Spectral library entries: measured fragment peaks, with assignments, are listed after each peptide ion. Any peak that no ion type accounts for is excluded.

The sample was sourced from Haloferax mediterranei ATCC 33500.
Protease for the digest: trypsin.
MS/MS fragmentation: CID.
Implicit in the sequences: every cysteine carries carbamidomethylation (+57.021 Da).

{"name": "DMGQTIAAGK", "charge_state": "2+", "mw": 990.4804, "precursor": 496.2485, "msms": [[84.043, 0.059, "imm(Q-NH3)"], [88.038, 0.078, "a1"], [101.069, 0.169, "imm(Q)"], [147.111, 0.102, "y1"], [204.134, 0.156, "y2"], [219.080, 1.000, "a2"], [247.073, 0.350, "b2"], [275.171, 0.200, "y3"], [304.095, 0.202, "b3"], [335.695, 0.046, "y7-H2O^2+"], [346.209, 0.248, "y4"], [364.207, 0.156, "y8-H2O^2+"], [414.237, 0.068, "int QTIA"], [432.152, 0.060, "b4"], [459.290, 0.077, "y5"], [487.238, 0.249, "precursor-H2O^2+"], [560.339, 0.295, "y6"], [727.409, 0.028, "y8-H2O"], [728.393, 0.123, "y8-NH3"], [745.420, 0.758, "y8"]]}
Estimated probability: 0.99

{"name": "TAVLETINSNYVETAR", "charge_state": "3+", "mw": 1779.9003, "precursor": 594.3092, "msms": [[60.043, 0.170, "imm(S)"], [72.080, 0.766, "imm(V)"], [74.059, 0.115, "a1"], [84.045, 0.146, "imm(E-H2O)"], [86.095, 0.877, "imm(L/I)"], [87.054, 0.323, "imm(N)"], [136.075, 0.307, "imm(Y)"], [145.097, 0.388, "a2"], [173.092, 1.000, "b2"], [175.120, 0.145, "y1"], [184.070, 0.117, "int NS-H2O"], [202.083, 0.158, "int NS"], [272.159, 0.578, "b3"], [278.112, 0.086, "int NY"], [288.158, 0.128, "y5^2+"], [330.179, 0.089, "y3-NH3"], [347.201, 0.172, "y3"], [369.690, 0.095, "y6^2+"], [385.246, 0.194, "b4"], [476.246, 0.527, "y4"], [514.279, 0.226, "b5"], [575.316, 0.635, "y5"], [588.633, 0.097, "precursor-NH3^3+"], [615.328, 0.103, "b6"], [710.408, 0.092, "b7-H2O"], [738.374, 0.337, "y6"], [1053.485, 0.144, "y9"]]}
Estimated probability: 0.99